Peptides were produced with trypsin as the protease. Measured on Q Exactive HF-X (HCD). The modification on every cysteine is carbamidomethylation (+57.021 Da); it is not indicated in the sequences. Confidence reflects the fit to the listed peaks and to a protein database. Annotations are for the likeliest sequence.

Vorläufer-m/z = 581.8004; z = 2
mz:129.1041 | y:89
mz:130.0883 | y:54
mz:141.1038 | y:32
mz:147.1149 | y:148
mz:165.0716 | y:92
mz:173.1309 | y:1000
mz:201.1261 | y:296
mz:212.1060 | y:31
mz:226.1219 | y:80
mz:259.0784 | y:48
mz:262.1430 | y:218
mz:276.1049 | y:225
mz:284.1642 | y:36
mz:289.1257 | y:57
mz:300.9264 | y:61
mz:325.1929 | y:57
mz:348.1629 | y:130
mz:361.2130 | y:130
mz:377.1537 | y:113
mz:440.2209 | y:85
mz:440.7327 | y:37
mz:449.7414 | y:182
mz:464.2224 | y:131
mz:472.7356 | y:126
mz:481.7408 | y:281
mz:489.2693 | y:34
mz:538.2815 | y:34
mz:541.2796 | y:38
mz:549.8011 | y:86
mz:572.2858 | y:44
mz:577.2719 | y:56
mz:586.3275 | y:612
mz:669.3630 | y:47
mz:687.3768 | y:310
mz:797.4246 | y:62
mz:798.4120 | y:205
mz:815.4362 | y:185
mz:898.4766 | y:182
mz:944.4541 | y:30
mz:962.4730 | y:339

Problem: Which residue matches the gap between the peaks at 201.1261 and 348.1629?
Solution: Subtraction gives 147.0368, which matches the residue mass of methionine (M) with oxidation (147.0354).

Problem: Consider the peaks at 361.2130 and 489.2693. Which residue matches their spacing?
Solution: Gap 128.0563: glutamine (Q), residue mass 128.0586.

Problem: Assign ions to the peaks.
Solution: y1 at 147.1149, y2 at 262.1430, y3 at 361.2130, y4 at 489.2693, y5 at 586.3275, y6 at 687.3768, y7 at 815.4362, y8 at 962.4730, y8^2+ at 481.7408, y9^2+ at 538.2815, b2 at 201.1261, b3 at 348.1629, b5 at 577.2719, y1-18 at 129.1041, y1-17 at 130.0883, y6-18 at 669.3630, y7-18 at 797.4246, y7-17 at 798.4120, y8-64 at 898.4766, y8-18 at 944.4541, y8-64^2+ at 449.7414, y8-18^2+ at 472.7356, b3-64 at 284.1642, a2 at 173.1309, precursor-64^2+ at 549.8011, internal-PQ at 226.1219, internal-M(ox)Q at 276.1049, internal-PQV at 325.1929, internal-M(ox)QT at 377.1537, internal-PQVD at 440.2209

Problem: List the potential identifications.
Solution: SIM(ox)QTPQVDK, 0.99

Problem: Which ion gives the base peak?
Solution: m/z 173.1309 = a2; the first 2 residues (SI), charge 1+, minus CO.